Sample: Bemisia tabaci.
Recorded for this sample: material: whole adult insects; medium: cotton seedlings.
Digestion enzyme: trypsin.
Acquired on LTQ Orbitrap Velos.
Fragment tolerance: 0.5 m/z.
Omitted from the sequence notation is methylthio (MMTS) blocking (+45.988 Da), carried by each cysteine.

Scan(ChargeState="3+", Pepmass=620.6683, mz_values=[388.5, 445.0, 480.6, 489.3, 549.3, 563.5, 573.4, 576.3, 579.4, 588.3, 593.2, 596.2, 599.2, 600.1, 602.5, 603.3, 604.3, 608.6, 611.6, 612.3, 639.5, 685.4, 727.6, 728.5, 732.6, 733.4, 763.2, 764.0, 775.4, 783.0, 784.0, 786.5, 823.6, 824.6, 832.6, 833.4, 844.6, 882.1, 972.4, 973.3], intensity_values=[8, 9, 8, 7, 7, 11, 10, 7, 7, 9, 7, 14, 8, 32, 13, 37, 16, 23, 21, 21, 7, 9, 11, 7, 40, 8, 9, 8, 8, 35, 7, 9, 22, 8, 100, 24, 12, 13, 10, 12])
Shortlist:
- PVVTPSGHLADTPEVAAAK (very high, 99%)
Chemical formula: C82H134N22O27
Calculated mass: 1858.9789 Da
Matched intensity: 48%
Bonds covered: 9 of 18
From protein: Cuticle protein (BEMITA_LOCUS7661, A0A9P0ACN5)
Specificity: one end was not made by the enzyme
Residues whose order the peaks leave open: P5-G7, D11-T12, P13-K19
Peak labels:
m/z 832.6: y17++
m/z 732.6: y15++
m/z 783.0: y16++
m/z 823.6: y17-H2O++
m/z 611.6: y12++
m/z 882.1: y18++
m/z 972.4: y10
m/z 588.3: y6 or b12++
m/z 786.5: y8 or b16++
m/z 445.0: b9++
m/z 685.4: y7
m/z 480.6: b10++
m/z 775.4: b8
m/z 579.4: b12-H2O++